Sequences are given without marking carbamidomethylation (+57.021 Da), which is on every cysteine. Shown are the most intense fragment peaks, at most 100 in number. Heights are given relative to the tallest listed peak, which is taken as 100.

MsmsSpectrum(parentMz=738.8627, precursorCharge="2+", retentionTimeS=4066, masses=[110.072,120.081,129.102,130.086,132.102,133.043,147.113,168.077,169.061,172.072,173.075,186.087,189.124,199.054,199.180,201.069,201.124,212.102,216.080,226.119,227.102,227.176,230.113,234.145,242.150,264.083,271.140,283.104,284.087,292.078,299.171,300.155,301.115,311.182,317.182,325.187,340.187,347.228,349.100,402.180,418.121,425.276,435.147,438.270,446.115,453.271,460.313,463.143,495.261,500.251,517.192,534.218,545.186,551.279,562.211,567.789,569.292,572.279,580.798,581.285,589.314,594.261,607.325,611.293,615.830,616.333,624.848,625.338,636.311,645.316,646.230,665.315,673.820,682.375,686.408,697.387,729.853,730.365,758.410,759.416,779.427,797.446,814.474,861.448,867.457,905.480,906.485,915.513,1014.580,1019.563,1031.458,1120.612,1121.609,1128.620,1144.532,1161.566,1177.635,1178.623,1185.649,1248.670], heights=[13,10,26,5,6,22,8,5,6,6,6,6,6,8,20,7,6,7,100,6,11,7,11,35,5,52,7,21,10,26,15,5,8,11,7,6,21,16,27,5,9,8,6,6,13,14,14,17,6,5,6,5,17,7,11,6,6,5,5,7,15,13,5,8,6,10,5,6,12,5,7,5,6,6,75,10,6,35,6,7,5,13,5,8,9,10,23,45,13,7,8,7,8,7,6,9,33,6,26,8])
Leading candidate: CMGNVTQPELISK (prob. 0.99)
Modified residues: only the fixed ones
Chemical formula: C61H105N17O21S2
Precursor mass error: -0.3 ppm
Matched intensity: 43%
Backbone bonds with an ion: 10 of 12
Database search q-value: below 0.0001
Protein match: Aminopeptidase (NEMVEDRAFT_v1g240852, A7RUV9)
Location: 733-745
Species: Nematostella vectensis
Precursor neutral mass: 1475.711 Da
Order not shown by the fragments: C1-M2, P8-E9
Matched peaks:
mz,ion
686.408,y6
264.083,a2
915.513,y8
234.145,y2
349.100,b3
129.102,y1-18
292.078,b2
1185.649,y11
133.043,a1
340.187,internal PEL
463.143,b4
545.186,b5-17
347.228,y3
460.313,y4
453.271,internal PELI
446.115,b4-17
1014.580,y9
797.446,y7-17
562.211,b5
147.113,y1
271.140,internal GNV
646.230,b6-17
1128.620,y10
435.147,a4
729.853,precursor-18(2+)
402.180,internal MGNV
814.474,y7
130.086,y1-17
534.218,a5

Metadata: The sample comes from Nematostella vectensis. Digestion of the proteins employed trypsin. Acquisition details: instrument Q Exactive, fragmentation HCD.